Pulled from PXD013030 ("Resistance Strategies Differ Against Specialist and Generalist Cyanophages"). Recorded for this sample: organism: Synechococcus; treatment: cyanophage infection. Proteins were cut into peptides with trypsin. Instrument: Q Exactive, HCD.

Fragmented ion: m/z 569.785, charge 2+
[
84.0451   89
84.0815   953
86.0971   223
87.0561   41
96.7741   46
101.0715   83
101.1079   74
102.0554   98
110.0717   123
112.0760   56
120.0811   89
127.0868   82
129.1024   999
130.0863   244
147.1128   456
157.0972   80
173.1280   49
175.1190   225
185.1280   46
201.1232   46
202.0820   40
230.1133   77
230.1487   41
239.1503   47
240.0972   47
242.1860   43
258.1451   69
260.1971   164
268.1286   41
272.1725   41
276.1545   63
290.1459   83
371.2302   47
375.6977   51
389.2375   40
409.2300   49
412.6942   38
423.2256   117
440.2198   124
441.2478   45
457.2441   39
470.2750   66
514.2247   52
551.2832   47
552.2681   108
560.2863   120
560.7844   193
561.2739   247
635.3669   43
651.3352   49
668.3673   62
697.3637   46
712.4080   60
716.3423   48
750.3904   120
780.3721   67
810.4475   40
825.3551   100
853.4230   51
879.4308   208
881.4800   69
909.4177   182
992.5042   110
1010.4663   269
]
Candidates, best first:
1. KTEEVEFEK | 99%
Chemical formula: C50H79N11O19 | Explained intensity: 58%
Labelled peaks: 84.05 Imm-E-H2O, 84.08 Imm-K-NH3, 101.11 a1, 102.06 Imm-E, 120.08 Imm-F, 129.10 y1-H2O, 130.09 y1-NH3, 147.11 y1, 230.15 b2, 258.15 y2-H2O, 268.13 y4-NH3^2, 276.15 y2, 423.23 y3, 552.27 y4, 560.78 parent-H2O^2, 561.27 parent-NH3^2, 651.34 y5, 716.34 b6, 780.37 y6, 909.42 y7, 1010.47 y8